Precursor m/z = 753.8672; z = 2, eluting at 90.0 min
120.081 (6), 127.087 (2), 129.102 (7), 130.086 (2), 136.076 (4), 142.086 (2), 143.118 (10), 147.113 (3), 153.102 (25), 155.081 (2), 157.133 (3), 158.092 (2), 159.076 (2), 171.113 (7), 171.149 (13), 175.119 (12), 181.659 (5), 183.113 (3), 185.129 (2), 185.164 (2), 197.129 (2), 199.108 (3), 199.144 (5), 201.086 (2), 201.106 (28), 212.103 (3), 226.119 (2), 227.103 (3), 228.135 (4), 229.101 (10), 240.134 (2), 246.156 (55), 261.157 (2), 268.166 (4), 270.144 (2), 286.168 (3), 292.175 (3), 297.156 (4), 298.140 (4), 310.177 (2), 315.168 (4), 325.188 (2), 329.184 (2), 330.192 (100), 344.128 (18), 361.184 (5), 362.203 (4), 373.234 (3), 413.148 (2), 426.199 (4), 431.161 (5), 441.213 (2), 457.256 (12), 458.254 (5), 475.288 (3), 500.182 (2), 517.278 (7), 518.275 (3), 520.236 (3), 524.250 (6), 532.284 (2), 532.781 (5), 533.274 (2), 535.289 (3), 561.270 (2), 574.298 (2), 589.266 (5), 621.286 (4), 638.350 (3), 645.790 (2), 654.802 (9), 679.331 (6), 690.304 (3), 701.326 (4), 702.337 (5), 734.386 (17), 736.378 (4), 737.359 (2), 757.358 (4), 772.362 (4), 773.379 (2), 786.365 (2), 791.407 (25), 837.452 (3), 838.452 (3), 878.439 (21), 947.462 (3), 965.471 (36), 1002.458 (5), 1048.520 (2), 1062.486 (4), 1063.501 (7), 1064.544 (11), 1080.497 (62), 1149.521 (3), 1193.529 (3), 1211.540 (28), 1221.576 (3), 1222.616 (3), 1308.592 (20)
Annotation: int GP-CO = 127.087 | imm(Y) = 136.076 | int GP = 155.081 | y1-NH3 = 158.092 | a2 = 171.149 | y1 = 175.119 | int VP = 197.129 | b2 = 199.144 | int PM-CO = 201.106 | int PM = 229.101 | y2 = 246.156 | int GPI = 268.166 | int PMD = 344.128 | y3 = 361.184 | int PMDS = 431.161 | y4 = 524.250 | y12-H2O(2+) = 645.790 | y12(2+) = 654.802 | y6 = 734.386 | y7 = 791.407 | y8 = 878.439 | y9-H2O = 947.462 | y9 = 965.471 | y10-H2O = 1062.486 | y10 = 1080.497 | y11-H2O = 1193.529 | y11 = 1211.540 | y12 = 1308.592
Proposed peptide: VVPMDSSGPIYDAR
Confidence: very high
Runners-up: none found
Modified residues: none
Elemental formula: C65H103N17O22S
Mass error: +0.9 ppm
Explained intensity: 52%
Backbone bonds with an ion: 11 of 13
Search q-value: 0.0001
Source protein: Probable endopeptidase Rv2190c (Rv2190c, P9WHU3)
Observed mass: 1505.720 Da
Residues the ladder does not order: P9-I10
Likely interfering peptide: AVIGTPEAQYITNK (2+, m/z 752.91): y1 = 147.113 | b2 = 171.113 | y2 = 261.157 | y3 = 362.203 | y4 = 475.288 | y5 = 638.350 | y7 = 837.452

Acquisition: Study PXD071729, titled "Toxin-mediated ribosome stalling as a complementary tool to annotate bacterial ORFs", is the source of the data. In terms of species, the sample is from Mycobacterium tuberculosis H37Rv. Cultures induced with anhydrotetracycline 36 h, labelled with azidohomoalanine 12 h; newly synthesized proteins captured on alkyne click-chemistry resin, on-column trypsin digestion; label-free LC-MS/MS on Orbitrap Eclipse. Proteolysis: trypsin. Note that the instrument was Orbitrap Eclipse.